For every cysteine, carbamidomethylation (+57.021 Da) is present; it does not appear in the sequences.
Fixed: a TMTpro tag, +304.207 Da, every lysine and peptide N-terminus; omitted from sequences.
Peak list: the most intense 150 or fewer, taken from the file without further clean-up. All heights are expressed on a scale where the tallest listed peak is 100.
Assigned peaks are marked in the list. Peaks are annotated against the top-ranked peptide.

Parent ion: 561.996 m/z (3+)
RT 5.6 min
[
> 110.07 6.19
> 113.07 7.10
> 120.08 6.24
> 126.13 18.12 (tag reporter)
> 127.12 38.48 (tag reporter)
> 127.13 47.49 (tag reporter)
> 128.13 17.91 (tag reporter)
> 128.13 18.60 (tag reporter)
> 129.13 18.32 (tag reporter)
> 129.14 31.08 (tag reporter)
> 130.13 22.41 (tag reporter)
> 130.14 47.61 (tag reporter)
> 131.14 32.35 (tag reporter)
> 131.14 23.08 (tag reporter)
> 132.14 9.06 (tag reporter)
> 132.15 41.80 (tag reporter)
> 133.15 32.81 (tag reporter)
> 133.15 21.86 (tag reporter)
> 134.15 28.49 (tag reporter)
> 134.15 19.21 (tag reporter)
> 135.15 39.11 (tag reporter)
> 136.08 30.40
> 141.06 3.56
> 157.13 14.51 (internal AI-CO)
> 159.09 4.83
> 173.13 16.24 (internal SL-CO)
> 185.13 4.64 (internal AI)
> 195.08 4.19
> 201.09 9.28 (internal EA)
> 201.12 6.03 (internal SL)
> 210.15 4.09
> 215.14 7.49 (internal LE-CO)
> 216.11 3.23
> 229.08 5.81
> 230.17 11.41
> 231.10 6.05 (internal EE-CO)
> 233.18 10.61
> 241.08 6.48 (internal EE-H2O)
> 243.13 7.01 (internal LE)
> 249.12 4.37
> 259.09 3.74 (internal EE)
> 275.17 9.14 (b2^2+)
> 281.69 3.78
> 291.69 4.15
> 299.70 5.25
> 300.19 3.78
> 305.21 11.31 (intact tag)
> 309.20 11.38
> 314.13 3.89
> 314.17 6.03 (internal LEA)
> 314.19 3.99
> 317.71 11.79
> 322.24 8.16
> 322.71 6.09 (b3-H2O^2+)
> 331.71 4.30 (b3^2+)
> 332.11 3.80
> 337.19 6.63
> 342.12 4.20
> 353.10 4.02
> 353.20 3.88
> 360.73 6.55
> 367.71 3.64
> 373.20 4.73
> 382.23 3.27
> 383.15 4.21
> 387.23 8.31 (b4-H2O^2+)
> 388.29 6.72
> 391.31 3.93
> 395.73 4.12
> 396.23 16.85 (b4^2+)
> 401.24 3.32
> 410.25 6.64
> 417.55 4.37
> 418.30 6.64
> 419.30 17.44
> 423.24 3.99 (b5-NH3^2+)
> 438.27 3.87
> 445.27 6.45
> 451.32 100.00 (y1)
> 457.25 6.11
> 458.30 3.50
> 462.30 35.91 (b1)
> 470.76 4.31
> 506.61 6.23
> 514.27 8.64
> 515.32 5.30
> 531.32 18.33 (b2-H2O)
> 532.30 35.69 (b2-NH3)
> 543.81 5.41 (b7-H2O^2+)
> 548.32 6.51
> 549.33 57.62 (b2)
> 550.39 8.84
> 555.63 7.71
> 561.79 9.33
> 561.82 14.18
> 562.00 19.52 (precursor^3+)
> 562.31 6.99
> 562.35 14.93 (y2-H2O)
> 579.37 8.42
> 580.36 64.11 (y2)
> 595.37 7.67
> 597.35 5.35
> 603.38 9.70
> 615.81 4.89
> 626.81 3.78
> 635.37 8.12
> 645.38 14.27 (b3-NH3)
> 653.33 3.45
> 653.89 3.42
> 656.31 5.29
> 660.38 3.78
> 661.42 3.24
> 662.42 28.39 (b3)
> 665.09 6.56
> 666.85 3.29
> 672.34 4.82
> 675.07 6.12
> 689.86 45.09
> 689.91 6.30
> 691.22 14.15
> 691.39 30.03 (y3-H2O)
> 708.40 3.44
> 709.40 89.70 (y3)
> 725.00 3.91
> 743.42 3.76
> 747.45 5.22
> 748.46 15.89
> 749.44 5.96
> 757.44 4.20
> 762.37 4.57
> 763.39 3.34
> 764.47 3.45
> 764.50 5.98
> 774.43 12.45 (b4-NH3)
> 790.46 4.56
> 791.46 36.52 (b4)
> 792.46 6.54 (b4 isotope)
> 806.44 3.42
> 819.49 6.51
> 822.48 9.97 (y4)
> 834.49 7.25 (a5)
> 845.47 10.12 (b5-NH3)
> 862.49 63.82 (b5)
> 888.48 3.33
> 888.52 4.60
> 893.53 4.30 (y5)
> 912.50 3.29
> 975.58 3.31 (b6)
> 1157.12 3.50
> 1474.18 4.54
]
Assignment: R[Deamidated]SLEAIEEK (strong)
Modified residues: citrullination on R1; Theoretical neutral mass: 1682.9700 Da; Intensity explained: 69%; Bond coverage: 8 of 8; Source protein: Inactive phospholipase C-like protein 1 (PLCL1, Q15111); Protein positions: 1078-1086; Species: Homo sapiens; Precursor neutral mass: 1682.966 Da; Order not fixed by the main ion series: none

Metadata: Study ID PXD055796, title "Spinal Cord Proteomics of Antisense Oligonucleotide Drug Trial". Organism: Homo sapiens. The sample: run type: fraction series; material: spinal cord tissue; extract: high-pH reversed-phase peptide fraction; fraction: 57. The digesting enzyme was trypsin. The instrument in this experiment was Orbitrap Astral; ions were fragmented by HCD.